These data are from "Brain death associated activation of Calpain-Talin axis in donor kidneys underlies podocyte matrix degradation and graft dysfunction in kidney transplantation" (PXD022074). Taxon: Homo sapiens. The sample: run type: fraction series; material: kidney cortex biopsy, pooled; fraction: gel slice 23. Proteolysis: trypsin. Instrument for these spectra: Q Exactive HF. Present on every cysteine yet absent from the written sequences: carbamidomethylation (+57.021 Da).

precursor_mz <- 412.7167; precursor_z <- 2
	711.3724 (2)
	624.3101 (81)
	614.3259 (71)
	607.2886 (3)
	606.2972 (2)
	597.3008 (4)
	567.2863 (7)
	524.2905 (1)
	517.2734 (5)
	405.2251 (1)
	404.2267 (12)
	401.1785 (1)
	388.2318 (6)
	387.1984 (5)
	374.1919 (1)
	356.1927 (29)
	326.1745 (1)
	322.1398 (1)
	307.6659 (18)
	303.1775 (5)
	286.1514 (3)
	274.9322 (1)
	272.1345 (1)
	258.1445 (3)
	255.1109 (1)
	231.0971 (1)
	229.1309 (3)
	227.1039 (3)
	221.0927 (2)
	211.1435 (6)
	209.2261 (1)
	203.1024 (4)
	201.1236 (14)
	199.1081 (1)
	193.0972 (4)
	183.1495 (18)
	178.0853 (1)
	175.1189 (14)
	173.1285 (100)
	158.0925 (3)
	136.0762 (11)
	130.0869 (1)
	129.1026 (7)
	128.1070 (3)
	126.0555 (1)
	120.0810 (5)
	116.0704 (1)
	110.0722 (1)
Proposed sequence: SLGYTGAR 0.99
PTMs: none
Chemical formula: C35H57N11O12
Calculated mass: 823.4188 Da
Share of listed intensity explained: 58%
Backbone bonds with an ion: 5 of 7
Protein: Thiosulfate:glutathione sulfurtransferase (TSTD1, Q8NFU3)
Observed mass: 823.419 Da
Stretches of unproven order: S1-L2, G6-A7
Marked peaks:
y1	175.12
y3	303.18
y4	404.23
y5	567.29
y6	624.31
b2	201.12
b3	258.14
y1-NH3	158.09
y2-NH3	229.13
y3-NH3	286.15
y4-NH3	387.20
y6-H2O	606.30
y6-NH3	607.29
a2	173.13
int(GY-CO)	193.10
int(GY)	221.09
int(GYT)	322.14
immonium Y	136.08